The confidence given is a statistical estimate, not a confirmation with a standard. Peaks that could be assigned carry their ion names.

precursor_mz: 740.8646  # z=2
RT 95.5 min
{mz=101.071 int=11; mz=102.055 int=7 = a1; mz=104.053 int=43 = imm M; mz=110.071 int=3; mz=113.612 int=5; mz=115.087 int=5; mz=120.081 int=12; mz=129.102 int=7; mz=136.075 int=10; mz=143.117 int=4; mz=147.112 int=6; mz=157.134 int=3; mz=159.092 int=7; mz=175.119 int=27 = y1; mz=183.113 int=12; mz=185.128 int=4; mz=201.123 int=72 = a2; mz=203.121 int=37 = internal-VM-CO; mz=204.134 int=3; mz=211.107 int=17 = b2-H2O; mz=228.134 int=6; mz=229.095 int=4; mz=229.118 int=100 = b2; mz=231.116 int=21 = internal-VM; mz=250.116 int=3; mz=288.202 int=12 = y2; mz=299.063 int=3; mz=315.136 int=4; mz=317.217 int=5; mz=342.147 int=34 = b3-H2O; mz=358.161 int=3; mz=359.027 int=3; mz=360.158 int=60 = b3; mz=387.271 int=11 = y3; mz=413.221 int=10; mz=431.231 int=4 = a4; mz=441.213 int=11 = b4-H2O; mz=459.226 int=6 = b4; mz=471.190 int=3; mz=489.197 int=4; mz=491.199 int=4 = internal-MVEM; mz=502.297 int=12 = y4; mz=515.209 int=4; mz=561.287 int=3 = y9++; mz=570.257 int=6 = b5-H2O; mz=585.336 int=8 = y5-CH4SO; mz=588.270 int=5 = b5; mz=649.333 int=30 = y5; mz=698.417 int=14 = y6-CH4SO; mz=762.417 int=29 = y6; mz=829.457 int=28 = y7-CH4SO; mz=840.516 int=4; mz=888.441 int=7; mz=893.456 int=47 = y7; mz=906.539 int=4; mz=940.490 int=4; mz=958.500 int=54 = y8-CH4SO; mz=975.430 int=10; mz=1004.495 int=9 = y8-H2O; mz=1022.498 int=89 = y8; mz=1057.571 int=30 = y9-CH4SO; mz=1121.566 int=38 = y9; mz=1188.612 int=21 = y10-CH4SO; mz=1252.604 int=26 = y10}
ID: EVMVEMIM(ox)DVLR [0.99]
Elemental formula: C62H109N15O20S3
Calculated monoisotopic mass: 1479.7135 Da
Precursor mass error: +0.7 ppm
Matched intensity: 84%
Bond coverage: 10 of 11
Protein's organism: Marchantia polymorpha
Neutral mass: 1479.715 Da

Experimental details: Taxon: Marchantia polymorpha. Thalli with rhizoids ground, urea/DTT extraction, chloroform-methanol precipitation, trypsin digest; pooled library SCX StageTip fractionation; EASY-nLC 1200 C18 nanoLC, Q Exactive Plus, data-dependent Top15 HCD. The sample: run type: fraction series; material: thallus with rhizoids; pooled conditions: Tak-1, Tak-2, Mpfer-1, Mpmri-1; extract: strong cation exchange fractionation; fraction: SCX fraction 8. Proteins were subjected to digestion with trypsin. The fragmentation method was HCD, and the measurements were made on Q Exactive Plus.